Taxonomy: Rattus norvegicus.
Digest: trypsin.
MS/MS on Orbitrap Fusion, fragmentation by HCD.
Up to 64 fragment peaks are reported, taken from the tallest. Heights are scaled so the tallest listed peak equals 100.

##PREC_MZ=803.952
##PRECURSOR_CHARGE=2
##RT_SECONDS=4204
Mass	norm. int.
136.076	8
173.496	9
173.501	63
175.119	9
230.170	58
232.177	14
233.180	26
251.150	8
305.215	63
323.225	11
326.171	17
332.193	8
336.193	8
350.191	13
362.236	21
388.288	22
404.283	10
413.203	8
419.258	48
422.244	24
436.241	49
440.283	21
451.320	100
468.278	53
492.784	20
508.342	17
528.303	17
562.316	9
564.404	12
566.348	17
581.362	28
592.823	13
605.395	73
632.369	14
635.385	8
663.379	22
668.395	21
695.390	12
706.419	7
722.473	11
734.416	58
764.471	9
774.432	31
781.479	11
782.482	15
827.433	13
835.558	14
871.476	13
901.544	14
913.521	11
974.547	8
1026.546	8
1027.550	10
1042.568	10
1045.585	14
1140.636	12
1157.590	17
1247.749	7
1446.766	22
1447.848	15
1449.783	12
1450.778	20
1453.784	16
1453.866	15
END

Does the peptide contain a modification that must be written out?
Yes; a TMTpro tag on the N-terminus and a TMTpro tag on K8.

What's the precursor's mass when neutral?
1605.889 Da [(m/z − 1.00728) × 2].

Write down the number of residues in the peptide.
Residues: 8.

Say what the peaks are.
451.320: y1 +K(+304.21); 566.348: y2 +D; 695.390: y3 +E; 1026.546: y6 +SLM; 468.278: b1 +(+304.21)-Y; 581.362: b2 +L; 668.395: b3 +S; 781.479: b4 +L; 440.283: a1; 136.076: immonium Y; 305.215: intact tag; 1027.550: y6 13C

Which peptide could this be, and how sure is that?
#1 (+304.21)-YLSLMEDK(+304.21) (prob. 0.99)
Further peaks fit a co-eluting peptide: (+304.21)-NPFAHLAEPLDPAQPGK(+304.21) (3+, m/z 804.12): 508.342: y2; 605.395: y3; 663.379: b3; 734.416: b4; 871.476: b5; 901.544: y6